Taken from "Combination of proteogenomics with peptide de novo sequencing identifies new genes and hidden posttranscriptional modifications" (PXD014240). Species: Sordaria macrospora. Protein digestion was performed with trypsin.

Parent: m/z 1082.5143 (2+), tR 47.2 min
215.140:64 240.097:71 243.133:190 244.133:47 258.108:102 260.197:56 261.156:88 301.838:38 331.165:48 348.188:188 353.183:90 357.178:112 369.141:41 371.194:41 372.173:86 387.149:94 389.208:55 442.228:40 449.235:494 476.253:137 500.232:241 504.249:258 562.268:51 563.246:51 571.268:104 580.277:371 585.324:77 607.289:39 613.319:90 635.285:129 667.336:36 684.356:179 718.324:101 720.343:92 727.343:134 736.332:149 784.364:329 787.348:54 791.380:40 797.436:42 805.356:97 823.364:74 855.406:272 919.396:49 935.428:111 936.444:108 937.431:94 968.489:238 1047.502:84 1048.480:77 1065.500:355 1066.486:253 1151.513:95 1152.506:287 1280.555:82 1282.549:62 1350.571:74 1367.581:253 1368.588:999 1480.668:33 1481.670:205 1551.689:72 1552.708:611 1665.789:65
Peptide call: LEEQIAISESEGSASEEDLK
Estimated confidence: confident, 99%
Formula: C89H146N22O40 | Monoisotopic mass: 2163.0067 Da | Mass error: +3.4 ppm | Bonds covered: 12 of 19 | Protein match: Tubulin-specific chaperone A (SMACR_04584, A0A8S9A5S3) | Precursor neutral mass: 2163.014 Da
Identified fragments: 1367.581 [y13], 500.232 [b4], 243.133 [b2], 684.356 [b6], 935.428 [y9], 1151.513 [y11], 720.343 [y6], 613.319 [b5], 372.173 [b3], 1280.555 [y12], 585.324 [a5], 1350.571 [y13-NH3], 1551.689 [y15], 215.140 [a2], 260.197 [y2], 797.436 [b7], 791.380 [y7], 667.336 [b6-NH3], 1480.668 [y14]